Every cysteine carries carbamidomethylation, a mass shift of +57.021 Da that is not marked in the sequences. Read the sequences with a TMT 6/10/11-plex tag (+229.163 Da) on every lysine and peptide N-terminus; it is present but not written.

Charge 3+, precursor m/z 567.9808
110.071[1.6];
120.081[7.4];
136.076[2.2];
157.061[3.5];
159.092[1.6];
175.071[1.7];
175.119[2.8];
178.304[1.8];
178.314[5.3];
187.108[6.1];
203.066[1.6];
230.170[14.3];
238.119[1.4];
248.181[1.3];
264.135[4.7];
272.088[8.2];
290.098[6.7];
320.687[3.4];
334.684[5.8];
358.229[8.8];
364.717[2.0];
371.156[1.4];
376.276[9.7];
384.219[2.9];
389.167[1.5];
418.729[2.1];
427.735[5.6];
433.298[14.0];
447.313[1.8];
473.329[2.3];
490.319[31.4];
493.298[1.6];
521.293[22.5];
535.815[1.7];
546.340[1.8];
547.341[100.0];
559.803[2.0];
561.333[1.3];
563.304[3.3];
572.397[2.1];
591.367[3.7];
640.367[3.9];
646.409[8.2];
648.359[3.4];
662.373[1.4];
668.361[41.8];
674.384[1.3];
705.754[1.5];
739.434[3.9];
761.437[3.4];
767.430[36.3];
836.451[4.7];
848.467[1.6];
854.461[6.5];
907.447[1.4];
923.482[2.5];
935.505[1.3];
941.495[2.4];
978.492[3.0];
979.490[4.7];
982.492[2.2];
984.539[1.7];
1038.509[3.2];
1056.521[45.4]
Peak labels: 120.081: F immonium, 136.076: Y immonium, 157.061: SS-H2O internal, 175.071: SS internal, 187.108: VS internal, 203.066: SD internal, 230.170: tag ion, 272.088: SSD-H2O internal, 290.098: SSD internal, 358.229: b1, 376.276: y1, 389.167: VSSD internal, 433.298: y2, 490.319: y3, 493.298: a2, 521.293: b2, 547.341: y4, 640.367: a3, 646.409: y5, 668.361: b3, 739.434: a4, 761.437: y6, 767.430: b4, 836.451: b5-H2O, 848.467: y7, 854.461: b5, 923.482: b6-H2O, 935.505: y8, 941.495: b6, 1038.509: b7-H2O, 1056.521: b7
Proposed peptide: QYFVSSDVGGGK 0.99
Molecular formula: C71[13C]8H122N16[15N]2O23
Theoretical neutral mass: 1700.9139 Da
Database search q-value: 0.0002
Measured neutral mass: 1700.921 Da

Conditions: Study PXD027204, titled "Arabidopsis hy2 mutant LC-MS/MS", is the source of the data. Species: Arabidopsis thaliana. Experimental condition: strain: Col-4; material: seedlings; genotype: wild type; medium: half-strength Murashige and Skoog, 1% sucrose, agar; fraction: 5. Enzyme: trypsin. The mass spectrometer used was Orbitrap Fusion Lumos, with HCD as the fragmentation method.